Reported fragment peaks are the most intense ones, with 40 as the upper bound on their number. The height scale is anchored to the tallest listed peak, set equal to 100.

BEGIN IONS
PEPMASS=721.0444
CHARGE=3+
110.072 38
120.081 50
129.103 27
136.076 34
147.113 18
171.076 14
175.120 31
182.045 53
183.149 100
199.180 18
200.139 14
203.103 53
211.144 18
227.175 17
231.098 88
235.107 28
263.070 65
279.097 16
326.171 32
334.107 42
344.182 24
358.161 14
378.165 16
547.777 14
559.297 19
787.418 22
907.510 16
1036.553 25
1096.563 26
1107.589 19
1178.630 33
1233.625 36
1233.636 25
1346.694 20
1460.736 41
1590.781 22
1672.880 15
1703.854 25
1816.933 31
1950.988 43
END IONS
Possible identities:
  PIDYVINIEVDKDVLMER (prob. 90%)
Chemical formula: C96H157N23O31S
Precursor error: -1.1 ppm
Share of listed intensity explained: 33%
Taxon: Bacillus subtilis
Measured neutral mass: 2160.111 Da
Residues the ladder does not order: P1-I2, E9-E17
Fragment annotation: {"183.149": "a2", "1950.988": "y16", "1460.736": "y12", "1233.625": "y10", "136.076": "imm(Y)", "326.171": "b3", "175.120": "y1", "787.418": "y13++", "1346.694": "y11", "211.144": "b2", "378.165": "internal DYV", "1672.880": "y14"}
Another precursor seems to contribute: TEILLEDIHTESGFSISIR, 3+, precursor 720.71. Ions: b2 231.098, b3 344.182, y10 1096.563, y14 1590.781, y15 1703.854, y16 1816.933

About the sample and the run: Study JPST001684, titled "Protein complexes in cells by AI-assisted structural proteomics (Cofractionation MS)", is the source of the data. The sample is from Bacillus subtilis subsp. subtilis str. 168. Digestion was done with trypsin. Instrument for these spectra: Q Exactive.